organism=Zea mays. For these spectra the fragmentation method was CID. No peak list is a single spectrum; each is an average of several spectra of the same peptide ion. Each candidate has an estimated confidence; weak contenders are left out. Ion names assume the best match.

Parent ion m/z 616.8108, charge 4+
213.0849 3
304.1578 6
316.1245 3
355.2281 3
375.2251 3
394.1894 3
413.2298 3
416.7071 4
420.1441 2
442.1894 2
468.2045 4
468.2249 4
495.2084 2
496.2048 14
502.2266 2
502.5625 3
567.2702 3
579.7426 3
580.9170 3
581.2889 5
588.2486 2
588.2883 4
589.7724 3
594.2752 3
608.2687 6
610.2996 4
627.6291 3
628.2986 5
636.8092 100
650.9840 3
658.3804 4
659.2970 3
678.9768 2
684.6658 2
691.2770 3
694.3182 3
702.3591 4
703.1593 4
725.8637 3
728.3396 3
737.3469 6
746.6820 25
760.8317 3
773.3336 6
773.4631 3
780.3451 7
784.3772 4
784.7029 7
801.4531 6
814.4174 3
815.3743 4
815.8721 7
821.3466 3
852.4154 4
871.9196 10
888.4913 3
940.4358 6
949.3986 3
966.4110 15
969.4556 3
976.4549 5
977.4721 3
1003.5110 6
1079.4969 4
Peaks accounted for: 304.1578 = y2 +ER; 814.4174 = y6; 977.4721 = y7 +Y; 588.2883 = y9^2 +PT; 636.8092 = y10^2 +P; 694.3182 = y11^2 +D; 815.3743 = y13^2 +QN; 871.9196 = y14^2 +L; 940.4358 = y15^2 +H; 650.9840 = y16^3 +A; 684.6658 = y17^3 +T; 746.6820 = y19^3 +GE; 784.3772 = y20^3 +I; 413.2298 = b4; 628.2986 = y10-NH3^2; 213.0849 = int(DP); 784.7029 = y20^3 M+1; 815.8721 = y13^2 M+1
Match: LIGETAHLQNDPPTYRPQEER
Confidence in the match: near certain, 99%
Mods: none; Chemical formula: C106H166N32O36; Share of listed intensity explained: 52%; Bonds covered: 13 of 20; Order not fixed by the main ion series: G3-E4, Q9-N10, P13-T14, R16-E19, E20-R21